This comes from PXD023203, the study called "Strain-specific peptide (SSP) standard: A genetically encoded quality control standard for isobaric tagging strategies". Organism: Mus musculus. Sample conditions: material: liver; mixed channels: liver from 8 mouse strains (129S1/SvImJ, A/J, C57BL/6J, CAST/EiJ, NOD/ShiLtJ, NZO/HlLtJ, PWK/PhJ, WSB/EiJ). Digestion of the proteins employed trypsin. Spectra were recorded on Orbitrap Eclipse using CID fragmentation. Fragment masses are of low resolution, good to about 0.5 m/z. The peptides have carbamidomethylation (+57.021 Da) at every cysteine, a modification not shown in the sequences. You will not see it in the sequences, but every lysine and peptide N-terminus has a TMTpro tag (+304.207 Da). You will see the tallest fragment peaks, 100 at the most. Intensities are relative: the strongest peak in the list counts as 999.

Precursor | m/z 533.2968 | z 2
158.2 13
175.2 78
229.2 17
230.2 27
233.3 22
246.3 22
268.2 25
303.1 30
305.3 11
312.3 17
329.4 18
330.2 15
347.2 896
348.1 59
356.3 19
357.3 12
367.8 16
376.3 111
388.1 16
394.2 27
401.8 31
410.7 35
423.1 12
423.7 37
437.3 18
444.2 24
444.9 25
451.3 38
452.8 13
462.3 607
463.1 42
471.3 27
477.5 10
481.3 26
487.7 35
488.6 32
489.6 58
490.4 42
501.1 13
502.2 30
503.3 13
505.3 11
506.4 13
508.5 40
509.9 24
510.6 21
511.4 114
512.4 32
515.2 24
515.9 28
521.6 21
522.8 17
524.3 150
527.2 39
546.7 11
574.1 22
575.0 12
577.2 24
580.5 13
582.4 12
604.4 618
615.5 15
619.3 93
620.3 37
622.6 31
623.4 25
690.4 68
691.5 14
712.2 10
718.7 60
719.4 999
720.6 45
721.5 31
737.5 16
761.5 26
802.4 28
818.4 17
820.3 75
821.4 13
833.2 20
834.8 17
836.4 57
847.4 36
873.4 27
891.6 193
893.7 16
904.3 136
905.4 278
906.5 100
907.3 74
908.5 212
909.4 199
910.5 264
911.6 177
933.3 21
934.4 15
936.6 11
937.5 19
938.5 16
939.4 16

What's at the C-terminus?
Arginine, written R.

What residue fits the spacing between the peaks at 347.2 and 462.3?
The match is aspartate (D): gap 115.1, residue mass 115.0.

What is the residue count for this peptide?
It has 7 residues.

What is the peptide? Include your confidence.
ALDDTAR
Confidence: 99%

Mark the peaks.
- b4, 719.4
- y3, 347.2
- b3, 604.4
- y4, 462.3
- b6, 891.6
- prec-H2O^2, 524.3
- b1, 376.3
- y1, 175.2
- y6, 690.4
- b4+i, 720.6
- y4+i, 463.1
- b5-H2O, 802.4
- b2-H2O, 471.3
- y4-H2O, 444.2
- y5, 577.2
- y2, 246.3
- y6+i, 691.5

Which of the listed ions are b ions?
b1, b3, b4 and b6.

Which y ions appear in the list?
y1, y2, y3, y4, y5 and y6.

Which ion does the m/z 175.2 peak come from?
Identity of m/z 175.2: y1 - the last residue (R), charge 1+.

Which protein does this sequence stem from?
Lamin-B1 (Lmnb1, P14733), residues 93 to 99.